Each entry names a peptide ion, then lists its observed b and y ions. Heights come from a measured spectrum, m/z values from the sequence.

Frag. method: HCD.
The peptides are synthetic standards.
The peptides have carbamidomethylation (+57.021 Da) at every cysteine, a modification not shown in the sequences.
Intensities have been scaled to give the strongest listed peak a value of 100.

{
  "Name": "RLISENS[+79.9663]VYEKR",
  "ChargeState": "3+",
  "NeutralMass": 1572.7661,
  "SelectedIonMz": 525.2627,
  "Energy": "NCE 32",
  "peakList": [[175.1190,13,"y1"],[270.1924,4,"b2"],[298.1635,14,"y4^2"],[303.2139,23,"y2"],[347.6978,5,"y5^2"],[383.2765,23,"b3"],[432.2565,24,"y3"],[470.3085,17,"b4"],[595.3198,100,"y4"],[599.3511,36,"b5"],[694.3882,9,"y5"],[713.3940,29,"b6"]]
}

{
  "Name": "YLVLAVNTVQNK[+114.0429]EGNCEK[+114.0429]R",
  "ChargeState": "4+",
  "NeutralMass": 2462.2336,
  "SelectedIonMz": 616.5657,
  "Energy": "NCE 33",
  "peakList": [[175.1190,37,"y1"],[277.1547,100,"b2"],[376.2231,32,"b3"],[417.2568,27,"y2"],[546.2994,26,"y3"],[560.3442,24,"b5"],[624.7911,25,"y8^2"],[659.4127,14,"b6"],[681.8126,28,"y9^2"],[706.3301,38,"y4"],[745.8419,16,"y10^2"],[795.3761,18,"y11^2"],[820.3730,22,"y5"],[845.8999,27,"y12^2"],[877.3945,86,"y6"],[902.9214,29,"y13^2"],[952.4556,12,"y14^2"],[987.9741,16,"y15^2"],[1006.4371,72,"y7"],[1248.5750,19,"y8"],[1362.6179,30,"y9"],[1490.6765,10,"y10"]]
}

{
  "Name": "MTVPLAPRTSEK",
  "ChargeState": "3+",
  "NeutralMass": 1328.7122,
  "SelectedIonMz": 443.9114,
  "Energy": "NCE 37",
  "peakList": [[147.1128,15,"y1"],[233.0954,22,"b2"],[359.1981,5,"y6^2"],[394.7167,10,"y7^2"],[451.2587,9,"y8^2"],[464.2351,3,"y4"],[499.7851,56,"y9^2"],[549.3193,1,"y10^2"],[592.3106,1,"b11^2"],[620.3362,3,"y5"],[717.3890,70,"y6"],[788.4261,100,"y7"],[901.5101,65,"y8"],[998.5629,34,"y9"]]
}

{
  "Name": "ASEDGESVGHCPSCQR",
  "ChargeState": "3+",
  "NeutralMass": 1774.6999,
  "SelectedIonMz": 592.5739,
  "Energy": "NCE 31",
  "peakList": [[159.0764,39,"b2"],[175.1190,5,"y1"],[288.1190,3,"b3"],[303.1775,4,"y2"],[324.1501,5,"y5^2"],[472.6949,17,"y7^2"],[501.2056,32,"y8^2"],[550.2402,5,"y4"],[550.7399,13,"y9^2"],[594.2559,56,"y10^2"],[647.2930,74,"y5"],[658.7772,9,"y11^2"],[687.2879,75,"y12^2"],[744.8013,100,"y13^2"],[807.3236,45,"y6"],[809.3226,61,"y14^2"],[852.8387,41,"y15^2"],[944.3825,7,"y7"],[1001.4040,30,"y8"],[1100.4724,6,"y9"],[1187.5044,6,"y10"]]
}

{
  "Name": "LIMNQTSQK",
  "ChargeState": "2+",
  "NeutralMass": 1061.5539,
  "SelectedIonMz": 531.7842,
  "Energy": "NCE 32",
  "peakList": [[147.1128,12,"y1"],[227.1754,29,"b2"],[275.1714,5,"y2"],[362.2034,11,"y3"],[418.7002,4,"y7^2"],[463.2511,10,"y4"],[591.3097,8,"y5"],[705.3526,30,"y6"],[836.3931,100,"y7"],[949.4772,12,"y8"]]
}